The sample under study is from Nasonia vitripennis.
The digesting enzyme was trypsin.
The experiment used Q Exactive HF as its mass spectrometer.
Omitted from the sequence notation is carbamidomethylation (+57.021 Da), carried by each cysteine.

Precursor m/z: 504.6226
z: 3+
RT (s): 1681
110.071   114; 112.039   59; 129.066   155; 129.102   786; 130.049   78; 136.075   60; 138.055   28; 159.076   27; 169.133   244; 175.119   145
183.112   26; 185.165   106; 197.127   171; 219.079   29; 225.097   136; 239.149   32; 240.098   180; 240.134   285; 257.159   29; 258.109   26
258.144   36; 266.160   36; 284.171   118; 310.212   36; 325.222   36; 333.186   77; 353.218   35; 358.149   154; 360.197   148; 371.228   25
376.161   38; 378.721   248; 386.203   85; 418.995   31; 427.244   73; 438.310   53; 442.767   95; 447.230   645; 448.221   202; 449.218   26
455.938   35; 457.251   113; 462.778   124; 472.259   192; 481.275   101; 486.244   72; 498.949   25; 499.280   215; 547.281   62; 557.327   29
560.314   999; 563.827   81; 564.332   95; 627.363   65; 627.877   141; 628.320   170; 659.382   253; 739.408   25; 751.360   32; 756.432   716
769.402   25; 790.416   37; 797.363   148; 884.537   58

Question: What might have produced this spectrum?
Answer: [Acetyl]-SQKIEKPVLSGQR
Confidence in the match: confident

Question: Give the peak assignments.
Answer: b1 at 130.05 | int(PV-28) at 169.13 | y1 at 175.12 | int(PV) at 197.13 | b2-18 at 240.10 | int(EK-18) at 240.13 | int(QK) at 257.16 | b2 at 258.11 | int(EK) at 258.14 | int(PVL) at 310.21 | int(KPV) at 325.22 | int(KIE-18) at 353.22 | y3 at 360.20 | int(KIE) at 371.23 | b6^2 at 378.72 | b3 at 386.20 | b7^2 at 427.24 | int(KPVL) at 438.31 | y8^2 at 442.77 | y4 at 447.23 | b4-18 at 481.28 | parent-17^3 at 498.95 | b4 at 499.28 | y5 at 560.31 | y10^2 at 563.83 | y10^2+i at 564.33 | y11^2 at 627.88 | b5 at 628.32 | y6 at 659.38 | b6-17 at 739.41 | b6 at 756.43 | y8 at 884.54

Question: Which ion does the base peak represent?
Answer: The ion y5 accounts for m/z 560.314: the last 5 residues (LSGQR), charge 1+.

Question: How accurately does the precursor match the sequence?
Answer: The computed m/z is 504.6229; the error is therefore -0.5 ppm.

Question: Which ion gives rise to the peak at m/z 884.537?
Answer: The signal at m/z 884.537 is annotated y8: the last 8 residues (KPVLSGQR), charge 1+.

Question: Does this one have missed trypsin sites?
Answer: Yes: after K3 (1 in all).